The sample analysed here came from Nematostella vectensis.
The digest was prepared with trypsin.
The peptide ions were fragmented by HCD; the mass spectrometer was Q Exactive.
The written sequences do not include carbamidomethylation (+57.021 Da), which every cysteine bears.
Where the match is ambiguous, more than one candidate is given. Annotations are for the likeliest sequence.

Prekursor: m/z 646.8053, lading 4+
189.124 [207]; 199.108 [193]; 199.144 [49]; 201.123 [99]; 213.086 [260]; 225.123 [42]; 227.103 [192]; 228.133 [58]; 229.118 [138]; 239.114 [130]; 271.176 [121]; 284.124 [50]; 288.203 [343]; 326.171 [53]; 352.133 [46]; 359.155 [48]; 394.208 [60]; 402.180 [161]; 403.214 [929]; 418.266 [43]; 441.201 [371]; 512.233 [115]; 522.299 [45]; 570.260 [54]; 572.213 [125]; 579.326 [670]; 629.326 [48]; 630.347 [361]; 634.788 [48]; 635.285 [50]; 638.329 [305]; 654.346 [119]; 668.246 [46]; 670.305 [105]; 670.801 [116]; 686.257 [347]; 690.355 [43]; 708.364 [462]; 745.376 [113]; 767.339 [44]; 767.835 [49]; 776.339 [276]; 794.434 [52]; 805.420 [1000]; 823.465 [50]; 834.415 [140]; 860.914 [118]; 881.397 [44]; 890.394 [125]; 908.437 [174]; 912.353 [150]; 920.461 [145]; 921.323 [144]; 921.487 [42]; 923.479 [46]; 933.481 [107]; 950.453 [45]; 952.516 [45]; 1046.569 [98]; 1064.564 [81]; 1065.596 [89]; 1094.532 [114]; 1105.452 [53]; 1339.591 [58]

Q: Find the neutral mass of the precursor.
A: (m/z − 1.00728) × 4 = 2583.192 Da.

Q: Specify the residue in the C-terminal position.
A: Arginine, R.

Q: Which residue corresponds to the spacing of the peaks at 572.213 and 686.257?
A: They sit 114.044 apart, and that matches asparagine (N) (residue mass 114.043).

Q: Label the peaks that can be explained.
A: y2 +IR (288.203) | y4 +SF (522.299) | y5 +G (579.326) | y6 +E (708.364) | y7 +P (805.420) | y7^2 (403.214) | b2 +HT (239.114) | b5 +SDM (572.213) | b6 +N (686.257) | b8 +PE (912.353) | b10^2 +KV (570.260) | b11^2 +E (634.788) | b12 +A (1339.591) | b12^2 (670.305) | b14^2 +PD (776.339) | b16^2 +LD (890.394) | y2-NH3 (271.176) | y6-H2O (690.355) | y7-H2O^2 (394.208) | b6-H2O (668.246) | b14-H2O^2 (767.339) | b14-NH3^2 (767.835) | b16-H2O^2 (881.397) | internal PE-CO (199.108) | internal VE-CO (201.123) | internal PD (213.086) | internal PE (227.103) | internal VE (229.118) | internal APD (284.124) | internal PDL (326.171) | internal PEKVEA (654.346) | b11^2 M+1 (635.285) | b12^2 M+1 (670.801)

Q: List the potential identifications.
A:
1) HTSDMNPEKVEAPDLDPEGSFIR: confident

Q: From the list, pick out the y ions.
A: y2, y4, y5, y6 and y7.

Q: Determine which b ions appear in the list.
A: b2, b5, b6, b8, b10, b11, b12, b14 and b16.

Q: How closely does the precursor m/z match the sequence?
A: m/z calculated: 646.8051. Resulting error: +0.4 ppm.

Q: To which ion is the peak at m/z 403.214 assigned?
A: The peak at m/z 403.214 belongs to y7^2, i.e. the last 7 residues (PEGSFIR), charge 2+.